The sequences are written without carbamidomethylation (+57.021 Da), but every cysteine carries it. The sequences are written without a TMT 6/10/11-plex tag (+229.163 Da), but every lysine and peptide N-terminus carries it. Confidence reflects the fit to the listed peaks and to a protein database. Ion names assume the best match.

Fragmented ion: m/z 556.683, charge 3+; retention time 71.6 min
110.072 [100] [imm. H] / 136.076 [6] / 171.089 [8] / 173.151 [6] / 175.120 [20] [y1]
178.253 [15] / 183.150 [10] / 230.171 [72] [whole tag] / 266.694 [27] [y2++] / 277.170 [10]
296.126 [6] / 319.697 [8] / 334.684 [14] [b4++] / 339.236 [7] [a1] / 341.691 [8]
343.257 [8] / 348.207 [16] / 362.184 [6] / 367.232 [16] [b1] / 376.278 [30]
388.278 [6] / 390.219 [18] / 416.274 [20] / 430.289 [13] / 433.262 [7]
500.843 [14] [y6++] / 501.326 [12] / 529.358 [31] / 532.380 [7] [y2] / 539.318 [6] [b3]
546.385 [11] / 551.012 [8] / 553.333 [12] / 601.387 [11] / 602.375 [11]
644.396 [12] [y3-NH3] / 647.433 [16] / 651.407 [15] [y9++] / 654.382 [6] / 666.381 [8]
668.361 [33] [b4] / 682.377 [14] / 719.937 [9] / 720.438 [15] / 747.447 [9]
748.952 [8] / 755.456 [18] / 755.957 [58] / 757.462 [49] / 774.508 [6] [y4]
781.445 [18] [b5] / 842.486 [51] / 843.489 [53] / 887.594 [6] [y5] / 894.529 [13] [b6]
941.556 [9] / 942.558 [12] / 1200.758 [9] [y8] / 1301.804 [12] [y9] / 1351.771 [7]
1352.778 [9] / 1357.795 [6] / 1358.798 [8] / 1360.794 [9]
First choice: HTAELLLEKR, probability 0.99
Calculated mass: 1667.0136 Da
Bond coverage: 8 of 9
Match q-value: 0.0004
Organism: Desulfitobacterium hafniense
Order taken from the database: L7-E8

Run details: Species: Desulfitobacterium hafniense DCB-2. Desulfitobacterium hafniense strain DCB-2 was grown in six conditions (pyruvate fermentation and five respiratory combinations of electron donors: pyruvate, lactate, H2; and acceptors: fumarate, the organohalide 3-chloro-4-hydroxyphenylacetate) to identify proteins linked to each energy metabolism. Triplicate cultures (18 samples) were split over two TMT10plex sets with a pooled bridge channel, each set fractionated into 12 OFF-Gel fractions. Sample conditions: strain: DCB-2; material: cells; extract: OFF-Gel peptide fraction; fraction: 09. Peptides were produced with trypsin as the protease. Instrument: Orbitrap Fusion Lumos; fragmentation: HCD.